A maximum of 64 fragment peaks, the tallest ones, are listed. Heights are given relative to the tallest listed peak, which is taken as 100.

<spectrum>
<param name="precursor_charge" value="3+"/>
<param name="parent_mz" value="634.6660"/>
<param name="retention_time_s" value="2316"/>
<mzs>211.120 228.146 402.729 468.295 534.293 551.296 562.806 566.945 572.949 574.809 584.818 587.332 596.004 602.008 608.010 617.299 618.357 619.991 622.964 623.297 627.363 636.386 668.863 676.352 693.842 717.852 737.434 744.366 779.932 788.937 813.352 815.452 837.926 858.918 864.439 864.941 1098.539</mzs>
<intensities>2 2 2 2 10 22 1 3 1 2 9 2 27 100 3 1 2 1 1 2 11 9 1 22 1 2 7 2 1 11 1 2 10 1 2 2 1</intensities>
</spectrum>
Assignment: ARPPEPRPPS[Phospho]TPAPPVR (0.85)
Formula: C81H133N26O25P; Precursor mass error: +4.7 ppm; Share of listed intensity explained: 81%; Bond coverage: 7 of 16; Taxon: Mus musculus; Neutral mass: 1900.976 Da
Peak identities: b2-NH3 at 211.12; b2 at 228.15; b7 2+ at 402.73; y4 at 468.30; b10-H3PO4 2+ at 534.29; b5 at 551.30; b11-H3PO4 2+ at 584.82; p-H3PO4 3+ at 602.01; y12-H3PO4 2+ at 627.36; y6 at 636.39; b13-H3PO4 2+ at 668.86; y12 2+ at 676.35; b13 2+ at 717.85; y7 at 737.43; y15-H3PO4 2+ at 788.94; b16-H3PO4 2+ at 815.45; y15 2+ at 837.93; b16 2+ at 864.44; b16 2+ 13C at 864.94; y10 at 1098.54

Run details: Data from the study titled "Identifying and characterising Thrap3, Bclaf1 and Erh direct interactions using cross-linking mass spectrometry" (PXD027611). The sample analysed here came from Mus musculus. Recorded for this sample: strain: mouse embryonic stem cells; material: nuclear extract; treatment: DSSO cross-linking; extract: anti-ARID1A immunoprecipitation, high-pH reversed-phase fractionated. Proteins were cut into peptides with trypsin. Instrument: Orbitrap Fusion Lumos (fragmentation by CID).